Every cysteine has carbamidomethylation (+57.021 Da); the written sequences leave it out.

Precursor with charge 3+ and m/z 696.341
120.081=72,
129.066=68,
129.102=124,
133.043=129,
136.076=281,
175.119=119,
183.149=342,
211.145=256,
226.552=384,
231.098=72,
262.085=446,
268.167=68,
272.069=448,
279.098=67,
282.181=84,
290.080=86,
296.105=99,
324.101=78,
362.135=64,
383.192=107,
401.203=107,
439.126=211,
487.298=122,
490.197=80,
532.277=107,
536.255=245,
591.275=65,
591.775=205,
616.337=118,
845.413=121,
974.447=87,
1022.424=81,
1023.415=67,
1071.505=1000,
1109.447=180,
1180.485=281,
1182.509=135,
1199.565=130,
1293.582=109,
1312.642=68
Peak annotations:
175.119: y(1)+ +R
487.298: y(4)+ +PSK
616.337: y(5)+ +E
845.413: y(7)+ +ND
974.447: y(8)+ +E
1071.505: y(9)+ +P
536.255: y(9)++
1199.565: y(10)+ +Q
1312.642: y(11)+ +L
262.085: b(3)+ +GGM[Oxidation]
490.197: b(5)+ +ID
591.275: y(10)-H2O++
591.775: y(10)-NH3++
401.203: internal DLTA
Proposed peptide: GGM[Oxidation]IDLTALQPENDEPSKR, high, 99%
Modifications: oxidation on M3
Intensity explained: 42%
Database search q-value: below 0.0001
From protein: Isoaspartyl dipeptidase (Ferpe_1634, H9UDV0)
Taxon: Fervidobacterium pennivorans
Precursor neutral mass: 2086.001 Da
Residues whose order the peaks leave open: G1-M3, I4-D5, L6-A8, N13-D14, P16-K18

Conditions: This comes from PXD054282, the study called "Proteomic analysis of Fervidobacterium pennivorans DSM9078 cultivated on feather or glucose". Species: Fervidobacterium pennivorans DSM 9078. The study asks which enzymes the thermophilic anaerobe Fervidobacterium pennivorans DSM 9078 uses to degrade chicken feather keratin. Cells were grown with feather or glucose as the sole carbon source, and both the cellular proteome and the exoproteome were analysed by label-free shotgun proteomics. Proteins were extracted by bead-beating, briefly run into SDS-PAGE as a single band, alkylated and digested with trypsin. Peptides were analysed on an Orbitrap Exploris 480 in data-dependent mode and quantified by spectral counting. The sample: strain: DSM 9078; genome: CP003260. Peptides were generated by digestion with trypsin. Measured on Orbitrap Exploris 480.